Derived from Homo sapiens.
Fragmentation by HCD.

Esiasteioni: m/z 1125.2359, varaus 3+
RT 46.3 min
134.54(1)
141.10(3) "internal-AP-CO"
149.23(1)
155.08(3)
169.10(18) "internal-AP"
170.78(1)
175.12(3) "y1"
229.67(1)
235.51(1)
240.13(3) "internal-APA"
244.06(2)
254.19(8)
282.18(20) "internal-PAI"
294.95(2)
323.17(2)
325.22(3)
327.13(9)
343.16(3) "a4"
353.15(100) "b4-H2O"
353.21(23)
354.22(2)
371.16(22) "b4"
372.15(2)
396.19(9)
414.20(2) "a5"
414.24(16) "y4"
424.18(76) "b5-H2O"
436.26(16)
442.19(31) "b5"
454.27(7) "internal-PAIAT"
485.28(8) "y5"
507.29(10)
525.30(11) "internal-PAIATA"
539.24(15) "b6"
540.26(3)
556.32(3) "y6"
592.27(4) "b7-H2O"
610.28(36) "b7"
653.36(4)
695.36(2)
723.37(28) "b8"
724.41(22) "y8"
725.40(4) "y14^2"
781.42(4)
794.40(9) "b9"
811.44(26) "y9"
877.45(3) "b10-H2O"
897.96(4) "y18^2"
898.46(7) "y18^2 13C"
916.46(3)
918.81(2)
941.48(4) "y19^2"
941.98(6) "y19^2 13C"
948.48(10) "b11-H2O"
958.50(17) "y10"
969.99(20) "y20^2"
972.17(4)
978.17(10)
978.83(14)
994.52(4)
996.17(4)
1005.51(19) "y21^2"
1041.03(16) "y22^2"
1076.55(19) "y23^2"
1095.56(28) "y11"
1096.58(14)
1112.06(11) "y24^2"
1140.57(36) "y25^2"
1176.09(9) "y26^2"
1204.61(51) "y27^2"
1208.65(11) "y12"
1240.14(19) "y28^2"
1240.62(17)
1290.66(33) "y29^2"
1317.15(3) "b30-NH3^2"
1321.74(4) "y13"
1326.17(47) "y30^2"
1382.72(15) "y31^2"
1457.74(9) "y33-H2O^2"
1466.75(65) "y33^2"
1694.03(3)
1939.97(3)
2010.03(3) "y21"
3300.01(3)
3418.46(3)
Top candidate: (pyro)-QSATAPAIATAGAGAAAAGSGSNSQLLHFSPAAAPAAR [99%]
Modifications: cyclisation to pyroglutamate on the N-terminus
Mass error: +1.4 ppm
Matched intensity: 83%
Cleavages seen: 28 of 37
From protein: Protein Daple (CCDC88C, Q9P219)
Protein's organism: Homo sapiens
Stretches of unproven order: Q1-T4, G21-S24, P31-A32, P35-A37